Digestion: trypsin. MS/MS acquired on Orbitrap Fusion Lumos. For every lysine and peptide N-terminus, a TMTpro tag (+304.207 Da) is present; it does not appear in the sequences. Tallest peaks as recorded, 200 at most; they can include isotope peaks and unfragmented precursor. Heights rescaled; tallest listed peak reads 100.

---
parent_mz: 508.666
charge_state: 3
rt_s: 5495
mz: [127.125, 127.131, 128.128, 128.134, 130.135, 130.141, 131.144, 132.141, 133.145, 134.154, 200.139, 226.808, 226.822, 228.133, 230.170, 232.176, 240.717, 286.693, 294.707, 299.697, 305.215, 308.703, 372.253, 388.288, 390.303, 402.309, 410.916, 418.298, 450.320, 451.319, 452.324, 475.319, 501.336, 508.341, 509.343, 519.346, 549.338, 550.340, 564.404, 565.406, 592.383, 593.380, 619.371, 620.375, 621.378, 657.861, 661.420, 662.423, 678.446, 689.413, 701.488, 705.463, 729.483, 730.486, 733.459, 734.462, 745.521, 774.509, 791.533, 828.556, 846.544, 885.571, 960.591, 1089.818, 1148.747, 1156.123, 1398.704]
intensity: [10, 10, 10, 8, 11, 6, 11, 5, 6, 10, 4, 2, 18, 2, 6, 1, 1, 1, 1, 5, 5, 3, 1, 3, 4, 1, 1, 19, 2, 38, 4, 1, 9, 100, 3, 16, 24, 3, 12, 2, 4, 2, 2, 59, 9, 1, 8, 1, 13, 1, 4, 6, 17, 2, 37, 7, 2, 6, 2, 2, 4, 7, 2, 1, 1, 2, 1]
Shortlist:
1. LMALLNLK | 0.99
Modifications: only the fixed ones; Calculated monoisotopic mass: 1522.9766 Da; Backbone bonds with an ion: 7 of 7; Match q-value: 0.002; Residues whose order the peaks leave open: none
Matched peaks:
b_3: 620.375
y_1: 451.319
b_4: 733.459
b_2: 549.338
b_1: 418.298
y_3: 678.446
y_2: 564.404
reporter: 130.135
reporter: 131.144
reporter: 127.131
reporter: 128.128
reporter: 134.154
reporter: 127.125
b_3 isotope: 621.378
reporter: 128.134
y_3-NH3: 661.420
b_4 isotope: 734.462
reporter: 130.141
a_4: 705.463
y_4-NH3: 774.509
reporter: 133.145
reporter: 132.141
tag ion: 305.215
int(LN-CO): 200.139
a_1: 390.303
y_1 isotope: 452.324
b_5: 846.544
a_3: 592.383
b_2 isotope: 550.340
b_6: 960.591
y_4: 791.533
a_3 isotope: 593.380
y_2 isotope: 565.406
int(LN): 228.133
y_3-NH3 isotope: 662.423